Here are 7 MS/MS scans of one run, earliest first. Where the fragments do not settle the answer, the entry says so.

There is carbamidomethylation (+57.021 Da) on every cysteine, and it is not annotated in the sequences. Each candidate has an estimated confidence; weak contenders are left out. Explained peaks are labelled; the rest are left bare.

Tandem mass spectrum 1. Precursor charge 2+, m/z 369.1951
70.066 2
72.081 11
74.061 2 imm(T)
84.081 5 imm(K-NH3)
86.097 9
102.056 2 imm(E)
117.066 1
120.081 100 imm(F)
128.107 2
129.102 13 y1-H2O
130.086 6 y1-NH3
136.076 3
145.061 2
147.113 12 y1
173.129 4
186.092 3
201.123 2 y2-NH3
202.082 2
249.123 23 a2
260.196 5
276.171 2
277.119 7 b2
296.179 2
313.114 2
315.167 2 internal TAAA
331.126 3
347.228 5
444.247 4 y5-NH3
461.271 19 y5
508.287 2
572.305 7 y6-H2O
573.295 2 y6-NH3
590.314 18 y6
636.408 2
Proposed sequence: FETAAAK [low, 50%] / other [low, 50%]

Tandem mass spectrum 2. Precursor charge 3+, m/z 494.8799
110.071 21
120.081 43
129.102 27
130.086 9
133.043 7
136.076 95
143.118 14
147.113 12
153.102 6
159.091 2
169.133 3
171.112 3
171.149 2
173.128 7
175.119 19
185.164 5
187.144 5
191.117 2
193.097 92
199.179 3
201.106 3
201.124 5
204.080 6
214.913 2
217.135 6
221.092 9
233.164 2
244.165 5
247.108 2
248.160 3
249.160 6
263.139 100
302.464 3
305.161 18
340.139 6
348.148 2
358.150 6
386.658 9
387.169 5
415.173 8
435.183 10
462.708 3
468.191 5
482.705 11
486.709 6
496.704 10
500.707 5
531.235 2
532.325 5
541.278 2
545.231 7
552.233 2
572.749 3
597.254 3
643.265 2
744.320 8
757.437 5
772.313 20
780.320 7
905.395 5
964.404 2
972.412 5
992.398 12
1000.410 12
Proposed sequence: unknown

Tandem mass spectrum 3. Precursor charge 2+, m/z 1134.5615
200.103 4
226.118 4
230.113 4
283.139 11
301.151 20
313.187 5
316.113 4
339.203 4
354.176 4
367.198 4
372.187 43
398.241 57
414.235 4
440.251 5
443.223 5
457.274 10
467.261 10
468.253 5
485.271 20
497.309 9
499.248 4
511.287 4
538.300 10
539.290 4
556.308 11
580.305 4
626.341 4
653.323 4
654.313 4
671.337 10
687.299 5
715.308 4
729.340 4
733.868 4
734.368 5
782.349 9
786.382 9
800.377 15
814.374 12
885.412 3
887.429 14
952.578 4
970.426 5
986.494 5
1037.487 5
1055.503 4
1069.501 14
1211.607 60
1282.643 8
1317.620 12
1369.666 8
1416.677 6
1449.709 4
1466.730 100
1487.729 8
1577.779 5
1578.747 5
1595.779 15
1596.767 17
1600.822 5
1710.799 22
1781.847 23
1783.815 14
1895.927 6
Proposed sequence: unknown

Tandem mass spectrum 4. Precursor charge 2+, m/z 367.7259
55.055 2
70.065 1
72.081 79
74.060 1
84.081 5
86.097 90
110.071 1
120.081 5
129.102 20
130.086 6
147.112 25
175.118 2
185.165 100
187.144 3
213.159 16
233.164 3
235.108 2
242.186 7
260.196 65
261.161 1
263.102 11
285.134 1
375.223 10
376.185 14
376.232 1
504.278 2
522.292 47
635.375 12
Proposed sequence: unassigned

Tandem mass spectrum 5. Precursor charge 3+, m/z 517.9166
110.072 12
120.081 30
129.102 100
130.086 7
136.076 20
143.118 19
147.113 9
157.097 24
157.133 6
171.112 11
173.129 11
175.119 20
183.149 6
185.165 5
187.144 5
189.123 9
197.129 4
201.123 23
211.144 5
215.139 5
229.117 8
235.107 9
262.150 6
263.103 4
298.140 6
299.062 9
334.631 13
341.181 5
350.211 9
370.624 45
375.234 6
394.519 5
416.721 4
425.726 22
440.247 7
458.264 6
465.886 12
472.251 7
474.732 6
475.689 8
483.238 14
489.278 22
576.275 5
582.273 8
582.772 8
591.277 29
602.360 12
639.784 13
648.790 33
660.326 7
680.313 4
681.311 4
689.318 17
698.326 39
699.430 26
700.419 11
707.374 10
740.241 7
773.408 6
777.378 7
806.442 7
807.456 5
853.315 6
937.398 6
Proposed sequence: no confident match

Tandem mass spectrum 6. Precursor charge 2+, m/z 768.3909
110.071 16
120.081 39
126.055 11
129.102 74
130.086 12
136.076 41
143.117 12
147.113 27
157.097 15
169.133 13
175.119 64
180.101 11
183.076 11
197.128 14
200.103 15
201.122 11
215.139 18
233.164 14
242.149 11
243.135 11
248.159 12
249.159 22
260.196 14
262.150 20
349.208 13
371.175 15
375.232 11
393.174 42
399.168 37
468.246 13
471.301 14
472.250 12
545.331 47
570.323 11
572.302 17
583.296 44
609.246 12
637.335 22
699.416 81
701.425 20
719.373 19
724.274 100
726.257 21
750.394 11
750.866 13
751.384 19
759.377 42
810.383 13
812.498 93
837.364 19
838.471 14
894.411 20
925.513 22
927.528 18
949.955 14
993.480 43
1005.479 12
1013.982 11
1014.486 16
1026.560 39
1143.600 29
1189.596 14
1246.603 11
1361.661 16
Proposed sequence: none found

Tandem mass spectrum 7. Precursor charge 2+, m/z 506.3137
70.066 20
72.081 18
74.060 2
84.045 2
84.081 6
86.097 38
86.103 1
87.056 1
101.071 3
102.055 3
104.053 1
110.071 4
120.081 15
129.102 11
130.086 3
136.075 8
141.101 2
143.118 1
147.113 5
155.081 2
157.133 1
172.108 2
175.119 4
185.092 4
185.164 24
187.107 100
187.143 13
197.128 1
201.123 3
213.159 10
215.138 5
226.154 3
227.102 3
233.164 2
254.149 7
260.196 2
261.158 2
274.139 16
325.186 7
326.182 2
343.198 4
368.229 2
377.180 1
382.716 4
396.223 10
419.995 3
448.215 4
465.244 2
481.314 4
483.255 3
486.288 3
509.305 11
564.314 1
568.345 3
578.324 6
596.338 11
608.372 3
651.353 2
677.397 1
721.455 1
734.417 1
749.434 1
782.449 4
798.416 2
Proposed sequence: none found

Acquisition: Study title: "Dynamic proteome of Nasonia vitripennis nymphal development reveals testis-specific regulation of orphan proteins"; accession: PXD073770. The material is from Nasonia vitripennis. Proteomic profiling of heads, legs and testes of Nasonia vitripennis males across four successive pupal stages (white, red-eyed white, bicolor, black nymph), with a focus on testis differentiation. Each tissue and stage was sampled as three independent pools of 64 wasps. Protein digestion was performed with trypsin. Acquisition instrument: Q Exactive HF.